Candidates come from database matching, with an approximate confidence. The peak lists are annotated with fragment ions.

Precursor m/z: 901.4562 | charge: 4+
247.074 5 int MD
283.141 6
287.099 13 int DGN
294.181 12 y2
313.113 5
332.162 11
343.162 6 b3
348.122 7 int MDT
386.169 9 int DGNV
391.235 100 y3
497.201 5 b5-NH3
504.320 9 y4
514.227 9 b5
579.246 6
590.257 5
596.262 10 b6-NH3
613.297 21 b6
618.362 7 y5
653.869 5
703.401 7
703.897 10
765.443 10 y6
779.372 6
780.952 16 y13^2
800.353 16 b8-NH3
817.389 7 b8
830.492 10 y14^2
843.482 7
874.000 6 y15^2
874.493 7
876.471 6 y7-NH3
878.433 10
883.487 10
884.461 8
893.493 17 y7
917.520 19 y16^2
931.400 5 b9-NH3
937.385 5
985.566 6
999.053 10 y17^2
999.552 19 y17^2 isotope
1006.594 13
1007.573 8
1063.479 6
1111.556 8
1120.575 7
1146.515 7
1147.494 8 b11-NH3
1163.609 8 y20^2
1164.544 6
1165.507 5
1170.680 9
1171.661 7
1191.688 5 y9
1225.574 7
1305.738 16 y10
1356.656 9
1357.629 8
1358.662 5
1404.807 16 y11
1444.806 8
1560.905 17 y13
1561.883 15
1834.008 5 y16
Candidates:
  NIDGNVGFMDTLSNQYSSVGVVNK[Carbamidomethyl]LQFNIPFK | 75%
  something unlisted | 25%

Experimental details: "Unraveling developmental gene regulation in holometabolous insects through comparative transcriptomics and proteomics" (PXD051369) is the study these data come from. The biological material was derived from Bombyx mori. Sample details: material: whole animal; time: egg, freshly laid (white); stage: egg. The proteins had been digested by trypsin. Instrument and fragmentation method: Orbitrap Exploris 480, HCD.